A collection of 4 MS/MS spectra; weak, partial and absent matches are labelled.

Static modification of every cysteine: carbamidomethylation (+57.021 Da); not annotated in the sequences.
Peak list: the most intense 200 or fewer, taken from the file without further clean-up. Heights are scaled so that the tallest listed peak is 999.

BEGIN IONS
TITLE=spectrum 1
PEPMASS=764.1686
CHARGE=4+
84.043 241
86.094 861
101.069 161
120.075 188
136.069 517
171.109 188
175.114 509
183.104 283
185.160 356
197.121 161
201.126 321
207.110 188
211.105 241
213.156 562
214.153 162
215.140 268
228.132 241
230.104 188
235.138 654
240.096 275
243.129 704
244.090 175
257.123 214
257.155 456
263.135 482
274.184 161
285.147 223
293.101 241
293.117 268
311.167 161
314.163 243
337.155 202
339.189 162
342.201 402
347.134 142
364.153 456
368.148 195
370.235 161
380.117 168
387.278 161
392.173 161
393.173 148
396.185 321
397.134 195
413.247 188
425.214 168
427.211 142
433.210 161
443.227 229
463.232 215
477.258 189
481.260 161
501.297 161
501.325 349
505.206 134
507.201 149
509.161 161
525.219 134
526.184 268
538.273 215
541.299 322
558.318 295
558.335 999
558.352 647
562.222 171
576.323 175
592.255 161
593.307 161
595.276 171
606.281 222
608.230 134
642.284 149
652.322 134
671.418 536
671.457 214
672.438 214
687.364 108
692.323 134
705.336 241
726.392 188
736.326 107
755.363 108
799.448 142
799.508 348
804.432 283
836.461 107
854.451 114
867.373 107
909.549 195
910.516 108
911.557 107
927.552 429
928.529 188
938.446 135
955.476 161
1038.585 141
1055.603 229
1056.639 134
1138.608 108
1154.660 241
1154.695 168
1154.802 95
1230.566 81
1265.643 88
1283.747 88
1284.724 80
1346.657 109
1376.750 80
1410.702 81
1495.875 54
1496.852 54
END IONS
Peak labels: 84.043 -> imm(E-H2O), 86.094 -> imm(L/I), 263.135 -> b(2), 274.184 -> y(2), 387.278 -> y(3), 392.173 -> b(3), 541.299 -> y(6)-NH3, 558.335 -> y(6), 671.418 -> y(7), 705.336 -> b(6), 910.516 -> y(9)-NH3, 927.552 -> y(9), 1038.585 -> y(10)-NH3, 1055.603 -> y(10), 1154.660 -> y(11), 1495.875 -> y(14)
Call: VYEALEVQNGNEVLVLEVQQQLGGGIVR - fairly confident

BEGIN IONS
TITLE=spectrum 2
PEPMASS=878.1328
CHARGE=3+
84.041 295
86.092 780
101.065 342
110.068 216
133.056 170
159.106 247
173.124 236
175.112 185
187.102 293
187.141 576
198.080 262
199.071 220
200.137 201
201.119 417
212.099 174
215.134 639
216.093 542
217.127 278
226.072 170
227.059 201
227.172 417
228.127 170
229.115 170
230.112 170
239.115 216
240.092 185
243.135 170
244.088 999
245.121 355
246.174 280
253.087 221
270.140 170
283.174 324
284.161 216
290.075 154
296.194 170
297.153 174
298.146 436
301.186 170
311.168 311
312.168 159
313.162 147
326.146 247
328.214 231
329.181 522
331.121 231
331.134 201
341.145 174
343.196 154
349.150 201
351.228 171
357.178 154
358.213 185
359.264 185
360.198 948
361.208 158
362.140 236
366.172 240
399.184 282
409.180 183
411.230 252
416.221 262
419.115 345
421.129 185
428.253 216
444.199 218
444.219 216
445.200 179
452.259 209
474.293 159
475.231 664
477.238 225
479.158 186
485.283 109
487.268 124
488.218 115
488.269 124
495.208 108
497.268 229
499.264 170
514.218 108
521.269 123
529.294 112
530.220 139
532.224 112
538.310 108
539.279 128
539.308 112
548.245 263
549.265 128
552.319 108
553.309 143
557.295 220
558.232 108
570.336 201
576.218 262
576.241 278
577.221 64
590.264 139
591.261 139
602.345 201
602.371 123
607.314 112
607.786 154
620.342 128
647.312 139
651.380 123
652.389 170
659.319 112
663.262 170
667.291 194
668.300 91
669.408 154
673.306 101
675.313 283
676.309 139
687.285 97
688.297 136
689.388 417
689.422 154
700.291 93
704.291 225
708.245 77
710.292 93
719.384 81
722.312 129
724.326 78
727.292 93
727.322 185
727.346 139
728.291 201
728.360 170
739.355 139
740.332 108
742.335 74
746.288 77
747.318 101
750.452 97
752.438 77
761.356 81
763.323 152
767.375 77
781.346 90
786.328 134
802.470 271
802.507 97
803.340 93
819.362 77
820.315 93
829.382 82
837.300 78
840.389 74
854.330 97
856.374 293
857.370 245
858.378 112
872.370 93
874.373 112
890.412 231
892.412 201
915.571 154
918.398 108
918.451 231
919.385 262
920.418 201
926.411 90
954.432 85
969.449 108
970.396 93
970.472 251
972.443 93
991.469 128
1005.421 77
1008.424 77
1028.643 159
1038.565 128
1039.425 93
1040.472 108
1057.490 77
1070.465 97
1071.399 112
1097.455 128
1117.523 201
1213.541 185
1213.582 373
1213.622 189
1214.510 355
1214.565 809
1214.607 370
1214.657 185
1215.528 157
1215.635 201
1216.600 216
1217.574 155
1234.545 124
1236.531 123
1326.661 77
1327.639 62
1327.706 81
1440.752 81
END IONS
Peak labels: 187.141 -> a(2), 359.264 -> y(3), 474.293 -> y(4), 552.319 -> b(6)-H2O, 553.309 -> b(6)-NH3, 570.336 -> b(6), 602.345 -> y(6), 651.380 -> b(7)-H2O, 669.408 -> b(7), 689.388 -> y(7), 750.452 -> b(8)-H2O, 802.470 -> y(8), 915.571 -> y(9), 1028.643 -> y(10), 1038.565 -> b(11)-NH3
Call: TIIAGNVVTGEMCEELILSGADIVK - tentative

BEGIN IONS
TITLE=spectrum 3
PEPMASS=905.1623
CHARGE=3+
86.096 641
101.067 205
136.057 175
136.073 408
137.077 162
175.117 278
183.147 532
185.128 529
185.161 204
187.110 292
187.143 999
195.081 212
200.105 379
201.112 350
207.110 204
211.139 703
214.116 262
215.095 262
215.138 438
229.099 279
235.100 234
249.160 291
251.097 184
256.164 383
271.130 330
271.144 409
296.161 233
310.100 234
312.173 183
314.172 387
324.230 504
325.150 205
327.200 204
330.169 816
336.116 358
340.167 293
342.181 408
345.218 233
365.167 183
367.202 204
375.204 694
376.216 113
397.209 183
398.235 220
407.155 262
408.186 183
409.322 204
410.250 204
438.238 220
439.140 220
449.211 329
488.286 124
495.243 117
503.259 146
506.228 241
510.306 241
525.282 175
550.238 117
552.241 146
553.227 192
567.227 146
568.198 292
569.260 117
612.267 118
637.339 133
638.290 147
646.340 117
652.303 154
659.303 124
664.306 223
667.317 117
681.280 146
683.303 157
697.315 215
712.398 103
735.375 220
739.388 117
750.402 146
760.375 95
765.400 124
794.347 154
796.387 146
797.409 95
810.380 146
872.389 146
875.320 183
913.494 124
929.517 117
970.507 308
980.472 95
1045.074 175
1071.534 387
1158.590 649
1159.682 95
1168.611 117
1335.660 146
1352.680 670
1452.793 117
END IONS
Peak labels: 86.096 -> imm(L/I), 136.073 -> imm(Y), 175.117 -> y(1), 185.128 -> b(2), 214.116 -> internal-AAA, 256.164 -> b(3), 327.200 -> b(4), 345.218 -> y(3), 367.202 -> y(6)-NH3(2+), 438.238 -> b(5)-NH3, 569.260 -> internal-YLYE, 637.339 -> y(5), 750.402 -> y(6), 913.494 -> y(7), 970.507 -> y(8), 1045.074 -> y(20)(2+), 1071.534 -> y(9), 1158.590 -> y(10), 1352.680 -> y(12)
Call: LAAAQAVPLLISGGVGHSTGYLYEAVR - confident

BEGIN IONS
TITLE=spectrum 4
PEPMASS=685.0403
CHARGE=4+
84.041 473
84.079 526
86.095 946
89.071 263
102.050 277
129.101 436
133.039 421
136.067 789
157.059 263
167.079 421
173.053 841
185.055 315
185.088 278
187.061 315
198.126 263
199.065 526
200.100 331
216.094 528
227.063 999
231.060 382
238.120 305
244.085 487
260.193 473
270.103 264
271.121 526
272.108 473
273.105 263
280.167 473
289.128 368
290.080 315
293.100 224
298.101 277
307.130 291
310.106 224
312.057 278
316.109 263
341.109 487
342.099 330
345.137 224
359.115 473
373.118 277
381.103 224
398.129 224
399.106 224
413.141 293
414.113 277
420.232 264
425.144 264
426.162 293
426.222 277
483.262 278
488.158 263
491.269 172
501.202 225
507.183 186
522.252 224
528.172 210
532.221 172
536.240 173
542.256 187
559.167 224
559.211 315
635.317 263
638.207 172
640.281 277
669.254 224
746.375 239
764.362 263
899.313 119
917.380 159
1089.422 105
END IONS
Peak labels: 86.095 -> imm(L/I), 173.053 -> b(2), 216.094 -> a(3), 260.193 -> y(2), 420.232 -> y(3), 488.158 -> b(5), 491.269 -> y(4), 635.317 -> y(6), 669.254 -> b(7)-H2O, 764.362 -> y(7), 899.313 -> b(9)-H2O
Call: DGAEDAQDDLAPSIQDDGCESGACKI - fairly confident

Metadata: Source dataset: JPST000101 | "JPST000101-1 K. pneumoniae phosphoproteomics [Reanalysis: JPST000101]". This one is from Klebsiella pneumoniae. Phosphoproteomics of bacteria using a phosphopeptide enrichment protocol designed to identify over 1000 phosphopeptides from a single bacterial sample, used to define serine/threonine phosphorylation motifs. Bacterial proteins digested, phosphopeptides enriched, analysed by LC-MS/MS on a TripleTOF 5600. Peptides were produced with trypsin as the protease. Recorded on TripleTOF 5600.